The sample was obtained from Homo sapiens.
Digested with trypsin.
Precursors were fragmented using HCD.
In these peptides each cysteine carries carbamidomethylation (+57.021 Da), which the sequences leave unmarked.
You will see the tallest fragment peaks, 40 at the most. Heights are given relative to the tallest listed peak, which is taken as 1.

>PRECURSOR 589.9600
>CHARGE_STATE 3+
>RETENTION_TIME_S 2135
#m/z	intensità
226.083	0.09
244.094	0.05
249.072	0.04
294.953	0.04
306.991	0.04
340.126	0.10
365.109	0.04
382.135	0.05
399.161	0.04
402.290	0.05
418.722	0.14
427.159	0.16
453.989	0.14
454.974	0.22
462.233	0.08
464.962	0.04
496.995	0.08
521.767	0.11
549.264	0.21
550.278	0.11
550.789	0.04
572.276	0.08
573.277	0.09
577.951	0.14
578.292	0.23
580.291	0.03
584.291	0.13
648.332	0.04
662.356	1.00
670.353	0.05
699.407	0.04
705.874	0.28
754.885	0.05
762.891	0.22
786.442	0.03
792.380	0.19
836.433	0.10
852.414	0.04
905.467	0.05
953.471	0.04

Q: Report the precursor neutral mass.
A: By the relation M = (m/z − 1.00728) × 3, M is 1766.858 Da.

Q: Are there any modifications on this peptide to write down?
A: No, none to report.

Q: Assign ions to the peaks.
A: y4 at 462.23, y5 at 549.26, y6 at 648.33, y8 at 792.38, y9 at 905.47, y10^2 at 521.77, y13^2 at 662.36, y14^2 at 705.87, y15^2 at 762.89, b2 at 244.09, b2-H2O at 226.08, b3-H2O at 340.13, b4-H2O at 427.16, p-NH3^3 at 584.29

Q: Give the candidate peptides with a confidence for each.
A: ENNSPALHIGSVSATDR
Estimated confidence: 99%